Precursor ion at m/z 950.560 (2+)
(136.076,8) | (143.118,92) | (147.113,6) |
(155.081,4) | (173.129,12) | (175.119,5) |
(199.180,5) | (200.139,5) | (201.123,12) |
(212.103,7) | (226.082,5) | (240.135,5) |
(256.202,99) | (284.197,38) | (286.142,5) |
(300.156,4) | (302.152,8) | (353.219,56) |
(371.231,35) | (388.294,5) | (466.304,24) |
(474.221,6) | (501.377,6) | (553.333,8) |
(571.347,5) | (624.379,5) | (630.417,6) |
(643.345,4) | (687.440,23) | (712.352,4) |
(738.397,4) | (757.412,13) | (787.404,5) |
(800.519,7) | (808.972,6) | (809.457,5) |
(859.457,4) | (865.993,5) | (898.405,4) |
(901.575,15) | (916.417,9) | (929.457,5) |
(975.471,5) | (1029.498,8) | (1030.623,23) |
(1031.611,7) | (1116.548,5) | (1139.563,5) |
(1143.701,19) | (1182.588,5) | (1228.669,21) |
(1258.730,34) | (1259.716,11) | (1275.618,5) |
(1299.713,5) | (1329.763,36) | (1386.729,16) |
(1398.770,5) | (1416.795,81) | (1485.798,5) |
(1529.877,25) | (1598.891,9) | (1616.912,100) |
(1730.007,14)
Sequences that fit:
- (+57.02)-ILSISADIETIGEILKK [probable]
Chemical formula: C85H150N20O28; Monoisotopic mass: 1899.0928 Da; Share of listed intensity explained: 80%; Bonds covered: 15 of 16; Residues whose order the peaks leave open: L15-K16
Explained peaks: {"143.118": "a1", "147.113": "y1", "173.129": "internal-LS-CO", "201.123": "internal-LS", "256.202": "a2", "284.197": "b2", "300.156": "internal-ADI", "353.219": "b3-H2O", "371.231": "b3", "388.294": "y3", "466.304": "b4-H2O", "501.377": "y4", "553.333": "b5-H2O", "571.347": "b5", "624.379": "b6-H2O", "630.417": "y5", "687.440": "y6", "757.412": "b7", "800.519": "y7", "808.972": "y15++", "901.575": "y8", "1030.623": "y9", "1143.701": "y10", "1258.730": "y11", "1329.763": "y12", "1398.770": "y13-H2O", "1416.795": "y13", "1529.877": "y14", "1598.891": "y15-H2O", "1616.912": "y15", "1730.007": "y16"}

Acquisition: The sample was obtained from Homo sapiens. The sample: material: cells; extract: anti-Flag immunoprecipitation. Cleaved with trypsin. The fragmentation method was HCD, and the measurements were made on Q Exactive HF.